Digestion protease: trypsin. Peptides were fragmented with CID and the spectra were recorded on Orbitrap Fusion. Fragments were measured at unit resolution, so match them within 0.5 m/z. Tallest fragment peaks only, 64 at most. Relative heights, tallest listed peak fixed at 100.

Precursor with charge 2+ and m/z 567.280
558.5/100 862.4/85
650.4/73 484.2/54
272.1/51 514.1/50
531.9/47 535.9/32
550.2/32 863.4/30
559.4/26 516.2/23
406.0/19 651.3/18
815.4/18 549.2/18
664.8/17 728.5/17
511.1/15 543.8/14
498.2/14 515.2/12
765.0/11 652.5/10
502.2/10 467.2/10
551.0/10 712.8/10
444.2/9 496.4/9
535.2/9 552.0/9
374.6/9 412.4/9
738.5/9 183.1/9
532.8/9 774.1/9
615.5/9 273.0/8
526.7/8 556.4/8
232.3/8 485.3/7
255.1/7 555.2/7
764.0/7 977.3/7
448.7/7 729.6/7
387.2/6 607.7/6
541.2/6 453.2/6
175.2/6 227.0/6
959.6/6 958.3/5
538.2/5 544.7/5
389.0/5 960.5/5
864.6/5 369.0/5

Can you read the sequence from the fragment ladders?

At charge 2+, a precursor m/z of 567.280 gives a neutral mass of 1132.545 Da.

Series: y; read from: C-terminus; start: water plus a proton (19.018):
y1 175.2: +156.2 = R
y? 406.0: +230.8 = possibly A + C(+57.02) (order not shown)
y? 650.4: +244.4 = possibly D + E, or F + P, or L/I + M, or M(+15.99) + P (order not shown)
y? 862.4: +212.0 = possibly D + P, or L/I + V (order not shown)
y? 977.3: +114.9 = D
The whole peptide (MH+) lies 156.3 above the last y ion, matching R

The b series goes from the N-terminus, and its starting value is a proton (1.007):
b2 272.1: +271.1 = possibly D + R (order not shown)
b3 369.0: +96.9 = P
b4 484.2: +115.2 = D
b6 728.5: +244.3 = possibly D + E, or F + P, or L/I + M, or M(+15.99) + P (order not shown)
b7 815.4: +86.9 = S
Gap between the last b ion and the whole peptide (MH+, less water): 300.1 = possibly H + Y, or N + W (order not shown)

Across the two ladders, b 815.4 to the complement of y 175.2: 144.0 = possibly G + S (order not shown)

Together the steps give RDPD{244.3}S{144.0}R, with each open stretch written as its mass.

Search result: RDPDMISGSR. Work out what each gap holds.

Gap 244.3 -> MI (244.125)
Gap 144.0 -> GS (144.053)
Total: 1132.530 Da calculated, 1132.545 Da from the precursor.

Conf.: confident
Fragment annotation:
175.2 → y1
255.1 → b2-NH3
272.1 → b2
369.0 → b3
406.0 → y4
467.2 → b4-NH3
484.2 → b4
485.3 → b4 isotope
502.2 → y5-NH3
558.5 → prec-H2O^2+
650.4 → y6
651.3 → y6 isotope
728.5 → b6
729.6 → b6 isotope
815.4 → b7
862.4 → y8
863.4 → y8 isotope
977.3 → y9